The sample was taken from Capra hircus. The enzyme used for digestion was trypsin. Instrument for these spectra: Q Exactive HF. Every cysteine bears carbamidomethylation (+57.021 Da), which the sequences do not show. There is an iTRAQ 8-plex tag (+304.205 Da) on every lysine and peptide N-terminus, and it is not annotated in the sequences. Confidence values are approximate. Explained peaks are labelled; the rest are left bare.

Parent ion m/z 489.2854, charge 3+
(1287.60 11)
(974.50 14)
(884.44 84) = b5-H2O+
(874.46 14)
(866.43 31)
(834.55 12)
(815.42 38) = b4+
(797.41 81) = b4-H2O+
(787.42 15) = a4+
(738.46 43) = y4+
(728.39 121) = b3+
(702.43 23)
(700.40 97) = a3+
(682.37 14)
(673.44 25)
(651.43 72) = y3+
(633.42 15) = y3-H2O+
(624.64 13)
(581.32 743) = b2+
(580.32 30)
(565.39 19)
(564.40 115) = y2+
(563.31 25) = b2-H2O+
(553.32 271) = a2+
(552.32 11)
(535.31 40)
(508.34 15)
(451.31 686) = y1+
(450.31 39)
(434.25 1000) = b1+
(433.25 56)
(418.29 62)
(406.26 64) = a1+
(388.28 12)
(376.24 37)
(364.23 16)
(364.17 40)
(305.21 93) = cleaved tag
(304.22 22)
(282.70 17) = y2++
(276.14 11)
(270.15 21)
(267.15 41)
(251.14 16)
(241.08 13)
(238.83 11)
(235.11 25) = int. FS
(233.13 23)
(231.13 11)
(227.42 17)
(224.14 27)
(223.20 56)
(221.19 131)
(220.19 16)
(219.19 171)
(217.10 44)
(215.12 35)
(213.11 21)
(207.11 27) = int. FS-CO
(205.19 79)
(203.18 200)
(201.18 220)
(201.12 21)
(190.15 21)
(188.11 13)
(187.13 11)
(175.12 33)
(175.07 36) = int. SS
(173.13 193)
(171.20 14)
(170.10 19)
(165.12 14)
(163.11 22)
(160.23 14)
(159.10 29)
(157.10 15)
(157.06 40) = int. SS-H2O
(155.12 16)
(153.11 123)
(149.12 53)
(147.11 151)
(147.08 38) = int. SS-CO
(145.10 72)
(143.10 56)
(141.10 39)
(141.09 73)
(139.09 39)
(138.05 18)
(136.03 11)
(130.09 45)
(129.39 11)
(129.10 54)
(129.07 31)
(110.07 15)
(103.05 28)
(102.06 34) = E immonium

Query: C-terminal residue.
Residue: lysine (K).

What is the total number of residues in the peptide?
7 amino acid residues.

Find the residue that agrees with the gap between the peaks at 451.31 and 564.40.
Difference 113.09, in line with leucine or isoleucine (L/I) (residue mass 113.08).

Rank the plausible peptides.
EFFSSLK
Certainty: 99%